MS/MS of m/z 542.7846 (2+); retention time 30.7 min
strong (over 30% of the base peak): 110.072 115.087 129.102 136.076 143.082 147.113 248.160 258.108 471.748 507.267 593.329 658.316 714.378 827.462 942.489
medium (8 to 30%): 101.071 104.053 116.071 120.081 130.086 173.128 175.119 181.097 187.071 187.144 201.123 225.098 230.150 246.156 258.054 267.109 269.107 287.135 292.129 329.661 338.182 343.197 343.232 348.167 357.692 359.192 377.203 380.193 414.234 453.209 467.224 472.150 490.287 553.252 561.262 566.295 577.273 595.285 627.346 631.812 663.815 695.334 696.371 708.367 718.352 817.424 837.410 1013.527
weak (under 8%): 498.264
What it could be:
- AADLSHIETK, secure
PTMs: none; Calculated mass: 1083.5560 Da; Share of listed intensity explained: 72%; From protein: Malate dehydrogenase, mitochondrial (MDH2, P40926); Residues: 65-74; Residues the ladder does not order: none
Interpreted peaks: b3 at 258.11, a2 at 115.09, y6 at 714.38, b2 at 143.08, y8 at 942.49, y2 at 248.16, y1-H2O at 129.10, immonium H at 110.07, y1 at 147.11, y9^2 at 507.27, y8^2 at 471.75, y7 at 827.46, y5 at 627.35, y1-NH3 at 130.09, internal-LS at 201.12, y4 at 490.29, b8 at 837.41, internal-LS-CO at 173.13, y7^2 at 414.23, y3-H2O at 359.19, internal-LSH at 338.18, y6^2 at 357.69, y3 at 377.20, b7 at 708.37, b6 at 595.29, internal-DLSH at 453.21, internal-SHIE at 467.22, internal-SH at 225.10, y9 at 1013.53, y2-H2O at 230.15, internal-AD at 187.07, internal-HIE at 380.19, b6-H2O at 577.27, y6-H2O at 696.37, y9-H2O^2 at 498.26

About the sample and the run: The biological material was derived from Homo sapiens. Recorded for this sample: material: saliva; clinical group: healthy; fraction: 5. Peptides were fragmented with HCD.